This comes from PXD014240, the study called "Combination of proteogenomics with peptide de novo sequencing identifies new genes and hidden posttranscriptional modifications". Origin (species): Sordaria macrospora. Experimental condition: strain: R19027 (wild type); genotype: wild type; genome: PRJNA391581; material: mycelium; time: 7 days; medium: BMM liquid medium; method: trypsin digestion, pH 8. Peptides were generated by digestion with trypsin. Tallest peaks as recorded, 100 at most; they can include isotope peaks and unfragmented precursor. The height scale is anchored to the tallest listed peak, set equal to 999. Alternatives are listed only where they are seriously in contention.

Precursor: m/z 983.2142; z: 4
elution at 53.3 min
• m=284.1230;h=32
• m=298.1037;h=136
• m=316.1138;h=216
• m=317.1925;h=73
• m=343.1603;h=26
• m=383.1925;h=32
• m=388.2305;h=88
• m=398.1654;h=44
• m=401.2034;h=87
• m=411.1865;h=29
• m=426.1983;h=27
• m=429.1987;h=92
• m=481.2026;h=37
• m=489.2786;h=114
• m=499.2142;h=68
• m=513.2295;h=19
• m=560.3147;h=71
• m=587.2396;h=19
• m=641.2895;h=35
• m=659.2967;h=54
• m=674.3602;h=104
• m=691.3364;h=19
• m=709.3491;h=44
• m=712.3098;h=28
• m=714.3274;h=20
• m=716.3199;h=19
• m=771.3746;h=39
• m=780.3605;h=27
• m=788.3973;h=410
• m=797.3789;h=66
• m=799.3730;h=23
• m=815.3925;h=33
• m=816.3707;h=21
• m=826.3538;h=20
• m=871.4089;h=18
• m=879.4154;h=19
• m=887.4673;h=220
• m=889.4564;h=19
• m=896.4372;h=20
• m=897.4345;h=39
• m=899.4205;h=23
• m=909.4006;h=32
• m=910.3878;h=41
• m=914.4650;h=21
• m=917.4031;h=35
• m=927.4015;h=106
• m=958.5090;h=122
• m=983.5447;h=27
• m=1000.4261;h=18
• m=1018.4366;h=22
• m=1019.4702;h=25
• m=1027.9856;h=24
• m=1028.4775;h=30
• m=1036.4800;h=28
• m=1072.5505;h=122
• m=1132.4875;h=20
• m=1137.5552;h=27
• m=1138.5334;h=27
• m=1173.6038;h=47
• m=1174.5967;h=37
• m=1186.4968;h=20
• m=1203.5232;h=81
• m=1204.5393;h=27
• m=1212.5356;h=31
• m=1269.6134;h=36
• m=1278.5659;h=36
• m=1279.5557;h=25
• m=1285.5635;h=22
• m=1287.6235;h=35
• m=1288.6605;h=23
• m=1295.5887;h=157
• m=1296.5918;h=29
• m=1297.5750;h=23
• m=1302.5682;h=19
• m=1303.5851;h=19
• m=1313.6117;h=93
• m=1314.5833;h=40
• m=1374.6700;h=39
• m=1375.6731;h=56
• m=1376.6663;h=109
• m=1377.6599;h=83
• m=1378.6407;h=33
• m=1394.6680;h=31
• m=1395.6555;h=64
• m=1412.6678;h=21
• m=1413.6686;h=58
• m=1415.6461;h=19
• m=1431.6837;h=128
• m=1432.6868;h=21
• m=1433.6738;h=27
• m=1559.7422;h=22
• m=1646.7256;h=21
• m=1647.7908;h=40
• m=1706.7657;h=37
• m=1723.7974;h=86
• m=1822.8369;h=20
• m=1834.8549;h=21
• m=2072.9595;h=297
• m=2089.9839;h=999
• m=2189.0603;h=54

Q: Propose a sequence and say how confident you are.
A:
1. EADLPGENTPLSTSNNTVPSASTSQGSNTNAVNNATAAAR (99%)

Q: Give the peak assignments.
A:
  2089.9839 y22
  788.3973 y8
  2072.9595 y22-NH3
  887.4673 y9
  316.1138 b3
  298.1037 b3-H2O
  1431.6837 y15
  1072.5505 y11
  958.5090 y10
  489.2786 y5
  927.4015 b9
  674.3602 y7
  429.1987 b4
  388.2305 y4
  401.2034 a4
  1723.7974 b17-H2O
  317.1925 y3
  560.3147 y6
  499.2142 internal PGENT
  1413.6686 y15-H2O
  1375.6731 y14 M+1
  2189.0603 y23
  1173.6038 y12
  398.1654 internal PGEN
  910.3878 b9-NH3
  771.3746 y8-NH3
  1374.6700 y14
  1269.6134 y13-H2O
  1287.6235 y13
  815.3925 y17-NH3 2+
  909.4006 b9-H2O
  383.1925 internal DLPG
  284.1230 internal PGE
  1394.6680 b14-H2O
  411.1865 b4-H2O
  1036.4800 y22-H2O 2+
  712.3098 b7
  1137.5552 b11
  343.1603 internal PSAS
  1559.7422 y16
  1432.6868 y15 M+1
  1412.6678 b14
  1834.8549 y19
  826.3538 b8
  1822.8369 b18-H2O

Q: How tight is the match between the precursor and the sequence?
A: m/z calculated: 983.2140. Resulting error: +0.2 ppm.

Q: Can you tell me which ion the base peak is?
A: The ion y22 accounts for m/z 2089.9839: the last 22 residues (PSASTSQGSNTNAVNNATAAAR), charge 1+.

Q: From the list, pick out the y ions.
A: y3, y4, y5, y6, y7, y8, y9, y10, y11, y12, y13, y14, y15, y16, y19, y22 and y23.